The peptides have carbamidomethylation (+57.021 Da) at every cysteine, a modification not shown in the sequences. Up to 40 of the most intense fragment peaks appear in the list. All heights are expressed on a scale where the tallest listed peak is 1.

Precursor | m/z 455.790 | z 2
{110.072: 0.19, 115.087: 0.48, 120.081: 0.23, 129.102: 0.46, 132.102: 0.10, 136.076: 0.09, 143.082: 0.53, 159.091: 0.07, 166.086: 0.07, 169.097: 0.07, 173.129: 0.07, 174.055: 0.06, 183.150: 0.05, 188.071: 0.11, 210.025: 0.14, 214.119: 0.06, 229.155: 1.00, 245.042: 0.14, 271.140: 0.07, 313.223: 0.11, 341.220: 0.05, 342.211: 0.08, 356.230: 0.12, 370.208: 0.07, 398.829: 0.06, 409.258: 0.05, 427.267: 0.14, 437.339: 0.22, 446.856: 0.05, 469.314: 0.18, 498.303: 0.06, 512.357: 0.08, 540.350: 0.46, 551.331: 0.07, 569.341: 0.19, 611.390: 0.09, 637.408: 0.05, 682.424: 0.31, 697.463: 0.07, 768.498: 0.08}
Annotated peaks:
mz,ion
132.10,y1
229.16,y2
697.46,y7
768.50,y8
143.08,b2
214.12,b3
271.14,b4
370.21,b5
498.30,b6
569.34,b7
682.42,b8
551.33,b7-H2O
115.09,a2
342.21,a5
313.22,KAL internal
356.23,AGVK internal
Candidate: AAAGVKALPL, firm
Mods: none; Formula: C42H75N11O11; Calculated mass: 909.5648 Da; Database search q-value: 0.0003; From protein: T-box brain protein 1 (TBR1, Q16650); Protein positions: 517-526; Observed mass: 909.565 Da; Stretches of unproven order: none

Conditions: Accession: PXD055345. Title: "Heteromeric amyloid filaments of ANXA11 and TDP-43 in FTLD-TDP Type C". organism=Homo sapiens. Protein digestion was performed with chymotrypsin. How were the spectra acquired? On Q Exactive Plus, using HCD.